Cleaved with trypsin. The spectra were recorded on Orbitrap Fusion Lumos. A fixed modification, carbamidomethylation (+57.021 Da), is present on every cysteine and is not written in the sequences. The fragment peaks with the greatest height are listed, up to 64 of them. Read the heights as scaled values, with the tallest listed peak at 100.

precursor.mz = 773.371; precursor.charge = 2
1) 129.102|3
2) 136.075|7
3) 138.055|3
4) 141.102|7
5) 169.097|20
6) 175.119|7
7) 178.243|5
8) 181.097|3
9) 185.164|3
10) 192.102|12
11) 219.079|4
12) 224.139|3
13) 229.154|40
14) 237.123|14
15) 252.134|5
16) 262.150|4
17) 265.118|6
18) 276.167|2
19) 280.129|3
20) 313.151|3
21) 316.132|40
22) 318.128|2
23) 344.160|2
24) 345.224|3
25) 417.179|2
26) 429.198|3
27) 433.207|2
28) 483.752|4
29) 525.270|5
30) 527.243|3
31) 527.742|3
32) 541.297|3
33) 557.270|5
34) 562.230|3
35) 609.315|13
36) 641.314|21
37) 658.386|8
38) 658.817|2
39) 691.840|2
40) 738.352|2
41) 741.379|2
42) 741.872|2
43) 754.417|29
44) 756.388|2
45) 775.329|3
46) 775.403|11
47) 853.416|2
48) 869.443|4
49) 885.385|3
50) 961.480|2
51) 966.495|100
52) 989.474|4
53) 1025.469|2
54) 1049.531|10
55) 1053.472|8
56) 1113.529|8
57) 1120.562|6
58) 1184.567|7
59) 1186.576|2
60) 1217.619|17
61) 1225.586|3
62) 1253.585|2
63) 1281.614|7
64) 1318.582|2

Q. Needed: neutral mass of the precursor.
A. 1544.727 Da; that is (m/z − 1.00728) times 2.

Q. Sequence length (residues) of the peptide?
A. It contains 15 residues.

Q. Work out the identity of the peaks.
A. 229.154 y2 +PL, 541.297 y6, 754.417 y8 +GR, 869.443 y9 +D, 966.495 y10 +P, 483.752 y10++, 1113.529 y11 +M(ox), 557.270 y11++, 1184.567 y12 +A, 1281.614 y13 +P, 641.314 y13++, 691.840 y14++ +T, 265.118 b2 +YT, 433.207 b4 +PA, 1049.531 y11-CH4SO, 525.270 y11-CH4SO++, 1217.619 y13-CH4SO, 609.315 y13-CH4SO++, 344.160 b3-H2O, 562.230 b5-H2O, 1253.585 b13-CH4SO, 237.123 a2, 141.102 internal PA-CO, 169.097 internal PA, 219.079 internal AM(ox), 313.151 internal PSGA, 316.132 internal PAM(ox), 417.179 internal TPAM(ox), 136.075 Y immonium

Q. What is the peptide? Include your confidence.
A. YTPAM(ox)PDGRPSGAPL [confident, 99%]

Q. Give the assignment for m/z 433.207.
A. m/z 433.207 is assigned as b4, that is, the first 4 residues (YTPA), charge 1+.

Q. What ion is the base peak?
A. That peak, m/z 966.495, is y10: the last 10 residues (PDGRPSGAPL), charge 1+.

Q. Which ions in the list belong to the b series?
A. b2 and b4.